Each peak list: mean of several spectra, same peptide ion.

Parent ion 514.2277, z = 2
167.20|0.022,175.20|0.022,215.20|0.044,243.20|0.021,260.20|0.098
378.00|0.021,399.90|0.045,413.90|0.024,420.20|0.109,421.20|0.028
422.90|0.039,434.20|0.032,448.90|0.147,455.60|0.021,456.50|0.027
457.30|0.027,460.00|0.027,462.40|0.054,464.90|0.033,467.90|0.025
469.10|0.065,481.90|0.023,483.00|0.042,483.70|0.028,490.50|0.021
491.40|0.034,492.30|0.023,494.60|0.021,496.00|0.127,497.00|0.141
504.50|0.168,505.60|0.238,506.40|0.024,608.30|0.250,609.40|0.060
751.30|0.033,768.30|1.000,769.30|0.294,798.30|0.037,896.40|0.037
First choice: MKC[+57.0215]SSMQR
Reliability: 99%
Lower-ranked matches: none found
Formula: C38H70N14O13S3 | Explained intensity: 60% | Backbone bonds with an ion: 5 of 7 | From protein: Albumin (Alb, P02770) | Position in protein: 222-229 | Species: Rattus norvegicus | Order not shown by the fragments: M6-Q7
Peak identities: 175.20 is y1; 243.20 is b2-NH3; 260.20 is b2; 420.20 is b3; 421.20 is b3 13C; 434.20 is y3; 448.90 is y7++; 608.30 is y5; 609.40 is y5 13C; 751.30 is y6-NH3; 768.30 is y6; 769.30 is y6 13C; 896.40 is y7

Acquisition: Sample species: Rattus norvegicus. Method used for fragmentation: CID. Expect fragment mass errors of up to 0.5 m/z.